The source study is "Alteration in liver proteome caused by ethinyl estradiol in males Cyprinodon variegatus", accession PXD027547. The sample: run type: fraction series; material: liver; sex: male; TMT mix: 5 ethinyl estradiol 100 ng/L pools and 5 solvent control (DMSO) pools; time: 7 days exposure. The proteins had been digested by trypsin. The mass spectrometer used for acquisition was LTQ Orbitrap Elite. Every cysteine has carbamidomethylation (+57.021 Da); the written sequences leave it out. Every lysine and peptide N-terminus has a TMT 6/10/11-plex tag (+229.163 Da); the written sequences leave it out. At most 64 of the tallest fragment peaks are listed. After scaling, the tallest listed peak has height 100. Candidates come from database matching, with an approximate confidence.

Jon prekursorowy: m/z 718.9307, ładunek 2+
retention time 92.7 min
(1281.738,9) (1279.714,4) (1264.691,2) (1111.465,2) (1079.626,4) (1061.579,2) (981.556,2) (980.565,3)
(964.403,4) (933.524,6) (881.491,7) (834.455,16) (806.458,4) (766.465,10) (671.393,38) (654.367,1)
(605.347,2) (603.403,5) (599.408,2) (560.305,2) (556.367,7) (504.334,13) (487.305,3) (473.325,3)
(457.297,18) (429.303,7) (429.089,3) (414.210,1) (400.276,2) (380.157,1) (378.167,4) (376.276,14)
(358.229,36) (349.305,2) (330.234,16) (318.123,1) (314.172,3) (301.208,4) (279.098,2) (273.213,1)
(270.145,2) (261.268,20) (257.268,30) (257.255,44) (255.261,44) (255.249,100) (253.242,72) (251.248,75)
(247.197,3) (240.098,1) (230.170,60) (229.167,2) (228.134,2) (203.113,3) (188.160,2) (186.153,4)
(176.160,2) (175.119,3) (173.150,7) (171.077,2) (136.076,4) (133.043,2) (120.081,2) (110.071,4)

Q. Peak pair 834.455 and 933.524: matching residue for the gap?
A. The separation is 99.069, consistent with valine (V) at residue mass 99.068.

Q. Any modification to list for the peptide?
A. No, nothing to report.

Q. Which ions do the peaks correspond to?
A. 376.276 -> y(1), 504.334 -> y(2), 603.403 -> y(3), 766.465 -> y(4), 881.491 -> y(5), 980.565 -> y(6), 1079.626 -> y(7), 358.229 -> b(1), 457.297 -> b(2), 556.367 -> b(3), 671.393 -> b(4), 834.455 -> b(5), 933.524 -> b(6), 1061.579 -> b(7), 487.305 -> y(2)-NH3, 654.367 -> b(4)-NH3, 330.234 -> a(1), 429.303 -> a(2), 806.458 -> a(5), 314.172 -> internal-VVD, 378.167 -> internal-VDY, 136.076 -> immonium Y, 230.170 -> whole tag

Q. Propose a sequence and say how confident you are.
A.
* QVVDYVQK (99%)

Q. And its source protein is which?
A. Cytosolic non-specific dipeptidase (A0A3Q2FMK7), residues 356 to 363.

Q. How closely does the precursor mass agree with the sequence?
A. Expected m/z 718.9293; deviation +1.9 ppm.

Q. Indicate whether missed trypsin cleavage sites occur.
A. The peptide contains none.

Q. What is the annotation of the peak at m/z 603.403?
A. The peak at m/z 603.403 belongs to y(3), i.e. the last 3 residues (VQK), charge 1+.